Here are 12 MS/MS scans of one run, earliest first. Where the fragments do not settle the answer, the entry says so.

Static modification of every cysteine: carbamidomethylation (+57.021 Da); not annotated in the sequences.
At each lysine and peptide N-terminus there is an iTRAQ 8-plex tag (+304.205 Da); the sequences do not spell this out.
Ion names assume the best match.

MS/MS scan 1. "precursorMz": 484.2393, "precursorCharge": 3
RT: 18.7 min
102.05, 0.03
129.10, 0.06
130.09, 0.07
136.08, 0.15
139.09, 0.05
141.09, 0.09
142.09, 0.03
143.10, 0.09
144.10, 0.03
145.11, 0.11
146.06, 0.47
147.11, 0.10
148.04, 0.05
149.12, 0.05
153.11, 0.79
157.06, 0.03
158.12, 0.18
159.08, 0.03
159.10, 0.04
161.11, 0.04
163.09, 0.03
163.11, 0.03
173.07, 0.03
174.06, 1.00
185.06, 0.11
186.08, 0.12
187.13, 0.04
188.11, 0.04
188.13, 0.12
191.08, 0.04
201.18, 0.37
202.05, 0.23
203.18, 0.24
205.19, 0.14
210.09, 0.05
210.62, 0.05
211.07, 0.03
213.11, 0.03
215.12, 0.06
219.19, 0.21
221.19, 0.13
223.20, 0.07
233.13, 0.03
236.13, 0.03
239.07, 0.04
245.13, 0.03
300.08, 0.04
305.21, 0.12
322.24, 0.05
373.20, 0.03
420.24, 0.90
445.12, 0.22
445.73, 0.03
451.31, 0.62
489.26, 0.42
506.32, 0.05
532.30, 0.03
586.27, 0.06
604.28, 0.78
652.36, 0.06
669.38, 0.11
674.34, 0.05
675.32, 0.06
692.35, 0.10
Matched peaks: no ion series assigned
Best hit: no peptide assigned

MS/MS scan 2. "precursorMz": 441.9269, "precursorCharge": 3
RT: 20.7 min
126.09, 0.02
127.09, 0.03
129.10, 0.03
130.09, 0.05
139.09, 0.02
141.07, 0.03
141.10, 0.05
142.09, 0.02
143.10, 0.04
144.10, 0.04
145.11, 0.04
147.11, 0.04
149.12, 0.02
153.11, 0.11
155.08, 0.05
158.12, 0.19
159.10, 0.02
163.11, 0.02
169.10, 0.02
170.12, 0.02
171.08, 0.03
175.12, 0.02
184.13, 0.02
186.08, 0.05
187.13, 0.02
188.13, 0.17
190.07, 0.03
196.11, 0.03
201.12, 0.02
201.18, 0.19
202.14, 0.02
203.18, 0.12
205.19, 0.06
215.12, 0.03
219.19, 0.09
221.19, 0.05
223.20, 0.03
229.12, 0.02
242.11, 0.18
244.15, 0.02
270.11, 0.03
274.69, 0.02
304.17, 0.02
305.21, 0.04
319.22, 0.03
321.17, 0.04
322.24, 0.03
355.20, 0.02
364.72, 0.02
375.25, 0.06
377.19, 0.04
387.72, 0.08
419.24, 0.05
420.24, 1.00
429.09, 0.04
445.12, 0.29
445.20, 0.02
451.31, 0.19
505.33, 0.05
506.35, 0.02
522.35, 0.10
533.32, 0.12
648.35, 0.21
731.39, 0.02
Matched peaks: no ion series assigned
Best hit: no reliable match

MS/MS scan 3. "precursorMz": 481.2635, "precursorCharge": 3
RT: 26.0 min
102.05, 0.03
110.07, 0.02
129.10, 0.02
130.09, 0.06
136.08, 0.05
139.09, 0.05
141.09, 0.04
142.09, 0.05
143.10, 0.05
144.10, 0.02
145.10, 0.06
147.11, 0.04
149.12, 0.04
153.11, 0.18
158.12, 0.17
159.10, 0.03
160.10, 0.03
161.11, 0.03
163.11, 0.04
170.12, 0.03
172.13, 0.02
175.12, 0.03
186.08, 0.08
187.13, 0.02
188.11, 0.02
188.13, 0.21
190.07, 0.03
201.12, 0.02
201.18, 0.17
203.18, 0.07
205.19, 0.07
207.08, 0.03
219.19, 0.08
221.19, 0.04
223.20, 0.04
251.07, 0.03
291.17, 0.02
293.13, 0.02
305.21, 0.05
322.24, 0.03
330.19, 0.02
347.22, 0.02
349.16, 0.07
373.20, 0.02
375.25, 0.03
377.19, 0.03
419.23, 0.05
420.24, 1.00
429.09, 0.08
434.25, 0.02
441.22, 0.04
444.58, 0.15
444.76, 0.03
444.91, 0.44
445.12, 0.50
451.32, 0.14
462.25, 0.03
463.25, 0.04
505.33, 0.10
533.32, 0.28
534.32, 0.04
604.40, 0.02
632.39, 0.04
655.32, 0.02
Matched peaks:
| m/z | ion |
|---|---|
| 136.08 | Imm-Y |
| 305.21 | cleaved tag |
Best hit: LLSYGSAAGLAD
Estimated confidence: 0.60
Other contenders: -

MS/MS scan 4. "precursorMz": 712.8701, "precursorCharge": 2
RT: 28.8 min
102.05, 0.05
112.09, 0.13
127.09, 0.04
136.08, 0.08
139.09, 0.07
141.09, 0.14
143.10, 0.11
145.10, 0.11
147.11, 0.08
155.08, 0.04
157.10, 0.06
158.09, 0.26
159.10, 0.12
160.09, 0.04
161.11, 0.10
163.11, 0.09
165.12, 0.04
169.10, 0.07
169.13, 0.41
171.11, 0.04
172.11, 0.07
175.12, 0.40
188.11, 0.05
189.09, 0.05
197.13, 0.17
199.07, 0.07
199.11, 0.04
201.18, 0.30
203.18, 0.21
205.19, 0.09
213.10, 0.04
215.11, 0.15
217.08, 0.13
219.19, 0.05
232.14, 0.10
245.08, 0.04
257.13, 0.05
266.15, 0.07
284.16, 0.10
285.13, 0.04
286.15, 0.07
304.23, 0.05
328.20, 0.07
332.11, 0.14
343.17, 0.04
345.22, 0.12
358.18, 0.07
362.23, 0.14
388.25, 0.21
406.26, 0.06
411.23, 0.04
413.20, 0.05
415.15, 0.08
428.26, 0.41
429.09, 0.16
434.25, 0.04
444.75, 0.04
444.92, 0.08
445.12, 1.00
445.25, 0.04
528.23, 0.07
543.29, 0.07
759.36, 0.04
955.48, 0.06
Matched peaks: no ion series assigned
Best hit: unidentified

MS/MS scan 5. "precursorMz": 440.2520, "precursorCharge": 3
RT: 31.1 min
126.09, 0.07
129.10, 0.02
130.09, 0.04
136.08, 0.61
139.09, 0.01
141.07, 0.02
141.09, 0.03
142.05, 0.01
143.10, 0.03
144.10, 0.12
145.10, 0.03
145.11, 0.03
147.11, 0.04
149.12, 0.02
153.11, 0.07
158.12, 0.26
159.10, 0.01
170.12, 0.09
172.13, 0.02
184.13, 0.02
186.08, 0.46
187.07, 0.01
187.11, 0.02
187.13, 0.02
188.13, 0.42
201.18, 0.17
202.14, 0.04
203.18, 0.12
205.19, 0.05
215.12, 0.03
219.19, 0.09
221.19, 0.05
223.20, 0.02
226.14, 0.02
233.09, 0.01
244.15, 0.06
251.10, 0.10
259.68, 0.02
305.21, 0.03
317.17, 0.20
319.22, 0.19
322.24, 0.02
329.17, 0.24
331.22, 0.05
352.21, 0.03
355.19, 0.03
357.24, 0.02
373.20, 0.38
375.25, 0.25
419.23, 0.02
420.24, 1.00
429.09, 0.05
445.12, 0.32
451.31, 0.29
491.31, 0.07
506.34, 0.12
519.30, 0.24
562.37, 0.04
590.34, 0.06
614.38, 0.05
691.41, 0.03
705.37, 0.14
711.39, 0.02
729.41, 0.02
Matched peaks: no ion series assigned
Best hit: unassigned

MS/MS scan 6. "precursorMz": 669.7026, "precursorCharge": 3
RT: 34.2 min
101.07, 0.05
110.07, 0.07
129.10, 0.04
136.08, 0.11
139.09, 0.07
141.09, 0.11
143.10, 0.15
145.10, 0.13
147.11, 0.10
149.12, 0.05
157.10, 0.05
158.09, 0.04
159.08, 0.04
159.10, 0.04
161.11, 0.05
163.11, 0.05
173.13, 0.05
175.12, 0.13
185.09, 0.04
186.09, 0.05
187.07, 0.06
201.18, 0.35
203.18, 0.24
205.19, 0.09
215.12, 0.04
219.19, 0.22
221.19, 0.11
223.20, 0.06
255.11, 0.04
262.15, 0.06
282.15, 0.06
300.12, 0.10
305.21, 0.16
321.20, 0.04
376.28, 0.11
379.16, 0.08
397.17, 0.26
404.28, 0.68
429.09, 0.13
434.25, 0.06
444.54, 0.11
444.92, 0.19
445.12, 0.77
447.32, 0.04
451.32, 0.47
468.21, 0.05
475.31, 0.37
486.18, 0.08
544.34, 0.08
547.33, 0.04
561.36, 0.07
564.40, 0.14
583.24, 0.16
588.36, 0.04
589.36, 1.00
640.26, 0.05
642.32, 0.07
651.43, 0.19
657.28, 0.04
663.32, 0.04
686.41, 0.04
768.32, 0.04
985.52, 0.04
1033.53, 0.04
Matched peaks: no ion series assigned
Best hit: none found

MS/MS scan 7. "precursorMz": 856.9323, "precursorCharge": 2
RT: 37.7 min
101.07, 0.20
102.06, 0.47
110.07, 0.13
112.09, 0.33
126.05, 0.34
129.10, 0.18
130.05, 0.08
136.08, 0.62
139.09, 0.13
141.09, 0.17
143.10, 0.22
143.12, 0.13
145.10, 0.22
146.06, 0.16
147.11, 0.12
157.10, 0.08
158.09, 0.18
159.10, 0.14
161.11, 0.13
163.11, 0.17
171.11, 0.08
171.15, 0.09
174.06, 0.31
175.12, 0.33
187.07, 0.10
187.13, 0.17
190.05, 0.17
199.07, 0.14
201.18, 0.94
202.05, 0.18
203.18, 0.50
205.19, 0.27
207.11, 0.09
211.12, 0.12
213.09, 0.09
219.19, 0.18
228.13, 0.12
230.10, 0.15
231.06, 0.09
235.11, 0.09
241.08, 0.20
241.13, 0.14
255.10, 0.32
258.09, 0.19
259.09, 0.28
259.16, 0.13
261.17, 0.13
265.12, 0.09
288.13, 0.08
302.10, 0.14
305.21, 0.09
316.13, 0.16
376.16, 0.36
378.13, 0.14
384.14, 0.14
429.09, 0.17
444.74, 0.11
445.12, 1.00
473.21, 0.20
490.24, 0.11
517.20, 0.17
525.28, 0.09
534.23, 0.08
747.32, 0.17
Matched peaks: no ion series assigned
Best hit: not identified

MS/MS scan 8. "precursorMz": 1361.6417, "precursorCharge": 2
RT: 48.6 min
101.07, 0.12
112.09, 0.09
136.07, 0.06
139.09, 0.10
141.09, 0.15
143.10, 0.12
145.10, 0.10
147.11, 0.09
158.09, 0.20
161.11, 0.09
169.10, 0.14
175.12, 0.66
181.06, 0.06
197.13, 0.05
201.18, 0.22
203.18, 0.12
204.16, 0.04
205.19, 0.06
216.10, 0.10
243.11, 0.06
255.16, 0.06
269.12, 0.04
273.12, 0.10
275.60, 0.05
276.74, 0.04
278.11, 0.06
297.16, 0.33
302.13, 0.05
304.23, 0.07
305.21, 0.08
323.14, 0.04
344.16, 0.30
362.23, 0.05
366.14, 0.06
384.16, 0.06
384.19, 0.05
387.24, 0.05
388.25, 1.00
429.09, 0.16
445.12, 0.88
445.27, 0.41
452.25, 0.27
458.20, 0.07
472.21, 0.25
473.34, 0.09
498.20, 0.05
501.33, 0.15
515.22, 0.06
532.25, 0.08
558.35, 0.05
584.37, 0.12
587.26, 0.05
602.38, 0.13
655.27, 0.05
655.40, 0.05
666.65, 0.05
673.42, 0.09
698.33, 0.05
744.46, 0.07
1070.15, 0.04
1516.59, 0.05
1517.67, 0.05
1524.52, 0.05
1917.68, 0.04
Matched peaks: no ion series assigned
Best hit: unidentified

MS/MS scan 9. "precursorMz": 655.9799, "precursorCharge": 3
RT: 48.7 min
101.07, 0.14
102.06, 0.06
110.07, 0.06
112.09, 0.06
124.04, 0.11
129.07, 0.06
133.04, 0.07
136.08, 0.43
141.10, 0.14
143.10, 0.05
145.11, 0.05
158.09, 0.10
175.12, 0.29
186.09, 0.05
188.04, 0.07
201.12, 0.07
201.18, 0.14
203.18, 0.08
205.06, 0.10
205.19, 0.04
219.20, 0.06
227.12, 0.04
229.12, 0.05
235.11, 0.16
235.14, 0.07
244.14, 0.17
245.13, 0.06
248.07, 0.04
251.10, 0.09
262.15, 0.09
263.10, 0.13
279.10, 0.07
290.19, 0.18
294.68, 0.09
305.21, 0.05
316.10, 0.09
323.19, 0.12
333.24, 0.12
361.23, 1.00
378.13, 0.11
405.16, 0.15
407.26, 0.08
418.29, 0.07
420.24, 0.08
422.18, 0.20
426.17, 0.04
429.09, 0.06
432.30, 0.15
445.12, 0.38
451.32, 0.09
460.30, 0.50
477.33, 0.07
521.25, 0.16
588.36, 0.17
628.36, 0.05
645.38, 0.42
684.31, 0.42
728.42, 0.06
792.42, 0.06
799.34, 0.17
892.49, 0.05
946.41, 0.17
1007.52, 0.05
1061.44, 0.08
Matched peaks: no ion series assigned
Best hit: no confident match

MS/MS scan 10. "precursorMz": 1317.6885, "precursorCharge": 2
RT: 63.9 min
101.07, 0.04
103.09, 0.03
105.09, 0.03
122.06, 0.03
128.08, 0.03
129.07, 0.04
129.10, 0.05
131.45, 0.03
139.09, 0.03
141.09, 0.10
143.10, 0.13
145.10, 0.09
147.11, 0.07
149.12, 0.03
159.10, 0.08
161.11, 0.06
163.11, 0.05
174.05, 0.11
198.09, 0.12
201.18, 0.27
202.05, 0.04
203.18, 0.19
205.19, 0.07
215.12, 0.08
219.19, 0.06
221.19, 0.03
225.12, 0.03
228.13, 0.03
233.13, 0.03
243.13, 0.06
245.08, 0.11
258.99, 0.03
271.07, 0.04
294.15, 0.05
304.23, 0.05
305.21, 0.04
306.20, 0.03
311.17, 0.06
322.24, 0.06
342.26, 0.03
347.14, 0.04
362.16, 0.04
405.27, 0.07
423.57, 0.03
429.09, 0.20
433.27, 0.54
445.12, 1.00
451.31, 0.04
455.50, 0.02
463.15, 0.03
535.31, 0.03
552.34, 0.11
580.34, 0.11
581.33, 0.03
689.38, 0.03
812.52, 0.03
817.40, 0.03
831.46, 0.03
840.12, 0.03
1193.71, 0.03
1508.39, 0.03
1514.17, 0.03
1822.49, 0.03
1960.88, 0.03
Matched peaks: no ion series assigned
Best hit: no peptide assigned

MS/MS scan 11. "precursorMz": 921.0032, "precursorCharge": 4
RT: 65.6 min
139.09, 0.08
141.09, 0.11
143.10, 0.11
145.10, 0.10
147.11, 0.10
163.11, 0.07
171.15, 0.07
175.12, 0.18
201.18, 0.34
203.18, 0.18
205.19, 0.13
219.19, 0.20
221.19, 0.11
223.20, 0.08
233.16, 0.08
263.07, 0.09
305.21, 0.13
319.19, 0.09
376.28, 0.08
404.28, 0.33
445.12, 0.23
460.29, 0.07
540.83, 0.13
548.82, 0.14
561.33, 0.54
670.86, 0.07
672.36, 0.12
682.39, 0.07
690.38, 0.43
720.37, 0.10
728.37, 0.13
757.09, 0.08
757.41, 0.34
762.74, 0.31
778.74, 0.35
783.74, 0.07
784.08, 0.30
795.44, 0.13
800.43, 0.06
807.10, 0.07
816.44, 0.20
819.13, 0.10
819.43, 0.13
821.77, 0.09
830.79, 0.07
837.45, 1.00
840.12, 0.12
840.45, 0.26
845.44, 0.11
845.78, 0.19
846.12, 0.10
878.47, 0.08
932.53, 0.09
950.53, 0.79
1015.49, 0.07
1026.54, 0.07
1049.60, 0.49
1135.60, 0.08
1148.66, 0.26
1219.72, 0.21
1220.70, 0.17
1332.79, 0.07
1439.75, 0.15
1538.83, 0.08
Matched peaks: no ion series assigned
Best hit: no peptide assigned

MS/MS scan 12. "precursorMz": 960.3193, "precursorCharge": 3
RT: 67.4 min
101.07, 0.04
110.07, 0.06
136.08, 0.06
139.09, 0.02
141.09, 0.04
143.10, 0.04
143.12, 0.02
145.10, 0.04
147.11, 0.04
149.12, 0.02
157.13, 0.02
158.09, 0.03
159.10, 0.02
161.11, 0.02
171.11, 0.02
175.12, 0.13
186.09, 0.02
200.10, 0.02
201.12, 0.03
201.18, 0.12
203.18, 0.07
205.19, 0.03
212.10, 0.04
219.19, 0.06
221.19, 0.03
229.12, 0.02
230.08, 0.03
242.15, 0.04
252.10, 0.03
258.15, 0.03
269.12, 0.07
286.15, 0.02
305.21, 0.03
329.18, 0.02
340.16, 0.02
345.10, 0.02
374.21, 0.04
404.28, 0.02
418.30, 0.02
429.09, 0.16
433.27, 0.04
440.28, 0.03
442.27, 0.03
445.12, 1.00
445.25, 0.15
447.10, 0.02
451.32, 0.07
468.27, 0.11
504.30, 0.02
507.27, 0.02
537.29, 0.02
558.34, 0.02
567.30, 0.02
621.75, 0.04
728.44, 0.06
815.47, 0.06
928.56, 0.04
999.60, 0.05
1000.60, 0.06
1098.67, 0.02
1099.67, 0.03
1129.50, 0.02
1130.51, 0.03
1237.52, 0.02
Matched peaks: no ion series assigned
Best hit: none found

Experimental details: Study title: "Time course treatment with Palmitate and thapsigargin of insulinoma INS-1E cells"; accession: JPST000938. The sample was obtained from Rattus rattus. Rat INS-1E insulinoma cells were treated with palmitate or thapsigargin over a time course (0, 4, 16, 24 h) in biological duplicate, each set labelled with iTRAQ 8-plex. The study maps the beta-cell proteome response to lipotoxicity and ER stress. Experimental condition: material: INS-1E insulinoma cells; strain: INS-1E. The enzyme used for digestion was trypsin. The spectra come from LTQ Orbitrap Velos, and fragmentation was by HCD.